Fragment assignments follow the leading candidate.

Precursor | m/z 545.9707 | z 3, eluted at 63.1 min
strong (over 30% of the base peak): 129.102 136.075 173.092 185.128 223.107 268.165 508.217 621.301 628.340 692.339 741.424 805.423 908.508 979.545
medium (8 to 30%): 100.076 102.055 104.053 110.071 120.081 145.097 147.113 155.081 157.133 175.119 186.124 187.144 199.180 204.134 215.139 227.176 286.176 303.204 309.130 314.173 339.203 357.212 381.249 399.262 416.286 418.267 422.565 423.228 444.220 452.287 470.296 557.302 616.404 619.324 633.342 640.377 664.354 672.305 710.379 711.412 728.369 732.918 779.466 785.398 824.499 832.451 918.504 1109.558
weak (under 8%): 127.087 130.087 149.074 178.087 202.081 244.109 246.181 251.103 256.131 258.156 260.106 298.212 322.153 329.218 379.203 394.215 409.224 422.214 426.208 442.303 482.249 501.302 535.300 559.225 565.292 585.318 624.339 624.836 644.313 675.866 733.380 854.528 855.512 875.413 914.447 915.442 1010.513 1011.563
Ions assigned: y1 +K 147.113; y4 +SLA 418.267; y6 +YE 710.379; y10 1109.558; y11++ +K 619.324; y12++ +I 675.866; b2 +AT 173.092; b3 +L 286.176; b4 +I 399.262; y1-H2O 129.102; y1-NH3 130.087; b2-H2O 155.081; b3-H2O 268.165; b4-H2O 381.249; b9-H2O 908.508; a2 145.097; immonium E 102.055; immonium Y 136.075
Leading candidate: ATLIKVDNAYESLAK (prob. 0.99)
Mods: none
Calculated mass: 1634.8879 Da
Precursor mass error: +1.4 ppm
Share of listed intensity explained: 26%
Residues the ladder does not order: A1-T2, V6-A9, Y10-E11, S12-A14

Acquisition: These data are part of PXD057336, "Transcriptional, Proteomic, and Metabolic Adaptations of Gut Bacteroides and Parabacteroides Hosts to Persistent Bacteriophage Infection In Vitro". Protease: trypsin. These are HCD spectra acquired on Orbitrap Exploris 480.